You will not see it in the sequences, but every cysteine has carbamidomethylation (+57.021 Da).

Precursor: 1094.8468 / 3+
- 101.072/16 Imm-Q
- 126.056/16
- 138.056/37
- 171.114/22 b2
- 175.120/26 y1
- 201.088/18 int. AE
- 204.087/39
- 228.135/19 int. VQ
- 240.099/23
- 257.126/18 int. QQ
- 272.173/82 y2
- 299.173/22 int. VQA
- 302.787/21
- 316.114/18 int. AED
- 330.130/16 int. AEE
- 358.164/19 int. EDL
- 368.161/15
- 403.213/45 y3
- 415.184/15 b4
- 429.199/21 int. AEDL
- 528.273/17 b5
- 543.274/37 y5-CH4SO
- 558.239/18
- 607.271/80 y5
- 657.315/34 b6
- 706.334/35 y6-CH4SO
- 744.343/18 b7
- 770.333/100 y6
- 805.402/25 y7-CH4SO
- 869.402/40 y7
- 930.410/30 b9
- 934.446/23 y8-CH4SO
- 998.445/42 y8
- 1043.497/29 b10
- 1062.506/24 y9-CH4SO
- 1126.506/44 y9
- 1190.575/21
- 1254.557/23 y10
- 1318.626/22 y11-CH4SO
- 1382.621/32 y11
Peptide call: VAEDLESEGLMAEEVQAVQQQEVYGM(+15.99)MPR (95%)
Formula: C137H220N36O51S3; Theoretical neutral mass: 3281.4890 Da; Precursor error: +9.0 ppm; Cleavages seen: 17 of 28; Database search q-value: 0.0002; Observed mass: 3281.519 Da

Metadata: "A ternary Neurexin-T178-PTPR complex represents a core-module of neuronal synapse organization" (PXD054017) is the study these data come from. The study's record names Mus musculus and Rattus norvegicus. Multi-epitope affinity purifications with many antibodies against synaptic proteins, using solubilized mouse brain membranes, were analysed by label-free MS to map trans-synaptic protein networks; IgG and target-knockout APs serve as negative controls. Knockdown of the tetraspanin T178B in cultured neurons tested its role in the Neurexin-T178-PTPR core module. Protease: trypsin. Fragmented using HCD.